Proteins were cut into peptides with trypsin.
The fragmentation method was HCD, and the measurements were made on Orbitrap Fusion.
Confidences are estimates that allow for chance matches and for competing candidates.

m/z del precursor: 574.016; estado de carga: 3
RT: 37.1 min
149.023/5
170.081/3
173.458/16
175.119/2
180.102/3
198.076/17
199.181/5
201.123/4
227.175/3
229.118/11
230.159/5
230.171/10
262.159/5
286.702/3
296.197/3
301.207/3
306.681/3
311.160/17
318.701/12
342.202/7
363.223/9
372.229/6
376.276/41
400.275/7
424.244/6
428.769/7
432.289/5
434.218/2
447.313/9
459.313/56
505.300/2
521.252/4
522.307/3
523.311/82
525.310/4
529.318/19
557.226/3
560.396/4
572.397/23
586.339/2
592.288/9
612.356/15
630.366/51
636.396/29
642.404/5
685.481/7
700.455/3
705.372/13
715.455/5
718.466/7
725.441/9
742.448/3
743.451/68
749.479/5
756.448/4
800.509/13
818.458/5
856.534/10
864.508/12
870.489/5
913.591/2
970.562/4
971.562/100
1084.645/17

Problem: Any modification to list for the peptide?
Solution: Reportable modification: yes; a TMT 6/10/11-plex tag on the N-terminus, oxidation on M10 and a TMT 6/10/11-plex tag on K11.

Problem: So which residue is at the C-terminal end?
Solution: Residue: lysine (K).

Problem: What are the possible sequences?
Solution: (tmt)-AVETLLDLIM(ox)K(tmt) [0.99]

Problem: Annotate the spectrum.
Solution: 971.56 -> b7, 523.31 -> y2, 743.45 -> b5, 459.31 -> y2-CH4SO, 630.37 -> b4, 376.28 -> y1, 636.40 -> y3, 572.40 -> y3-CH4SO, 529.32 -> b3, 1084.65 -> b8, 612.36 -> b4-H2O, 800.51 -> y5-CH4SO, 864.51 -> y5, 318.70 -> y3++, 229.12 -> internal VE, 856.53 -> b6, 230.17 -> tag ion, 725.44 -> b5-H2O, 685.48 -> y4-CH4SO, 400.28 -> b2, 342.20 -> internal LLD, 424.24 -> y5-NH3++, 749.48 -> y4, 715.46 -> a5, 199.18 -> internal LL-CO, 262.16 -> y2++, 230.16 -> y2-CH4SO++, 201.12 -> internal VE-CO, 286.70 -> y3-CH4SO++, 301.21 -> b1, 227.18 -> internal LL, 505.30 -> y2-H2O, 913.59 -> y6-CH4SO

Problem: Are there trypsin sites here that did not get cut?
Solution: No, none.

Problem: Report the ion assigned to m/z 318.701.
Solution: The ion y3++ accounts for m/z 318.701: the last 3 residues (IMK), charge 2+.

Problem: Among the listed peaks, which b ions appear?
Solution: b1, b2, b3, b4, b5, b6, b7 and b8.

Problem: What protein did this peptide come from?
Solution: Ras-related protein Rab-27B (RAB27B, O00194), residues 173 to 183.